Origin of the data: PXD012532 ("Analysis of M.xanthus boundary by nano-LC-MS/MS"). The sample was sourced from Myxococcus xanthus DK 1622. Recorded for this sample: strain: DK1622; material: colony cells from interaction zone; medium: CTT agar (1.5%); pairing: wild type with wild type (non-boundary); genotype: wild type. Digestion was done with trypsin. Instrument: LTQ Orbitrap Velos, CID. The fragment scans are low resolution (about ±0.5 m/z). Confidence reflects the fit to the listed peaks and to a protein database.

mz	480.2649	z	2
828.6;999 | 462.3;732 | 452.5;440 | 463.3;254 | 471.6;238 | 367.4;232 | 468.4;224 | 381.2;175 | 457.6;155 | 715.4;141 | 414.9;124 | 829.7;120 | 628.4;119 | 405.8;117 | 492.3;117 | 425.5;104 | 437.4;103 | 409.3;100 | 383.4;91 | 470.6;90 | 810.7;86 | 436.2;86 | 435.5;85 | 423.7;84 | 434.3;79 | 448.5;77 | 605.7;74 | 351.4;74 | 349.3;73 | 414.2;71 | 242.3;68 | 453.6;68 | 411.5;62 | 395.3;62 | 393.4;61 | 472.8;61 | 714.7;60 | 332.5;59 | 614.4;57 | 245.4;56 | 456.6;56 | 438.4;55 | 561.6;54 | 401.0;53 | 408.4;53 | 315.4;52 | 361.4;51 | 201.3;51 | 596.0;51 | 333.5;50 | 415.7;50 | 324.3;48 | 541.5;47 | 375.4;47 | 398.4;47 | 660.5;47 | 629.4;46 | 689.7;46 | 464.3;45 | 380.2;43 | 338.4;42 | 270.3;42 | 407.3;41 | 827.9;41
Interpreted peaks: 828.6 [b8] | 471.6 [p-H2O++] | 468.4 [b5] | 715.4 [b7] | 829.7 [b8 isotope] | 628.4 [b6] | 492.3 [y4] | 242.3 [b3] | 629.4 [b6 isotope]
First choice: SPGLLC[+57.0215]SLL (prob. 0.98)
Monoisotopic mass: 958.5158 Da | Mass error: -0.5 ppm | Bond coverage: 5 of 8 | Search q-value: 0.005 | Protein match: Lipoprotein (MXAN_7000, Q1CWW0) | Protein positions: 376-384 | Measured neutral mass: 958.515 Da